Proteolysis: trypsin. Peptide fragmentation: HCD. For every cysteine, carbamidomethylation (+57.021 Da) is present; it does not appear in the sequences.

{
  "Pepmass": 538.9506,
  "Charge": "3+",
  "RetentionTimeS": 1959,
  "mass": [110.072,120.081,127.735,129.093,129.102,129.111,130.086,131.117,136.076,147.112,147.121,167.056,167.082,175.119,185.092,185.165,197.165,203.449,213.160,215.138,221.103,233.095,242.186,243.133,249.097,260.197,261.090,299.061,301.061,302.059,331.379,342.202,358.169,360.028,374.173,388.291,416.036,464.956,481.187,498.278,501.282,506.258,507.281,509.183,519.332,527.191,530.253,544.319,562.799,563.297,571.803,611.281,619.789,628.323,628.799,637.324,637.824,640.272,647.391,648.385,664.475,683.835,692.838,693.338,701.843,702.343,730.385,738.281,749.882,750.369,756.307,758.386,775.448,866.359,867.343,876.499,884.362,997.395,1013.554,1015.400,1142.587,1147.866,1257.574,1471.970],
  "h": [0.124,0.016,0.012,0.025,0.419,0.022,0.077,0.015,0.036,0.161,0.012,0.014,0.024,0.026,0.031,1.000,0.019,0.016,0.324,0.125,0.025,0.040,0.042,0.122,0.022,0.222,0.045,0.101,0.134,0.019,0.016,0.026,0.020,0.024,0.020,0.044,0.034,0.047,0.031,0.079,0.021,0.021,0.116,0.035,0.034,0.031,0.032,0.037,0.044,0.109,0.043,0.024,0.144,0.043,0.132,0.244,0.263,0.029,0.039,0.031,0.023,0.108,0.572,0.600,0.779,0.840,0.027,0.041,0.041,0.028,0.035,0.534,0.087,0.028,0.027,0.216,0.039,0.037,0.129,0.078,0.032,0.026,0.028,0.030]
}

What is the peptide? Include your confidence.
VLEMEHTQQMKLK, probability 0.99

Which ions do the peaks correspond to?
{"imm H": 110.072, "y1-H2O": 129.102, "y1-NH3": 130.086, "y1": 147.112, "a2": 185.165, "b2": 213.160, "int. LE-CO": 215.138, "int. EM-CO": 233.095, "y2-H2O": 242.186, "int. LE": 243.133, "y2": 260.197, "int. EM": 261.090, "b3": 342.202, "int. TQQ": 358.169, "int. LEM": 374.173, "y3": 388.291, "y8-H2O++": 498.278, "int. QMKL": 501.282, "y8++": 507.281, "y4": 519.332, "int. EMEH": 527.191, "y9-H2O++": 562.799, "y9++": 571.803, "y10-H2O++": 628.323, "y10++": 637.324, "y10++ 13C": 637.824, "y5": 647.391, "y11-H2O++": 692.838, "y11-H2O++ 13C": 693.338, "y11++": 701.843, "y11++ 13C": 702.343, "y12++": 758.386, "y6": 775.448, "y7": 876.499, "y8": 1013.554, "y9": 1142.587}

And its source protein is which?
Dysbindin (DTNBP1, Q96EV8), residues 181 to 193.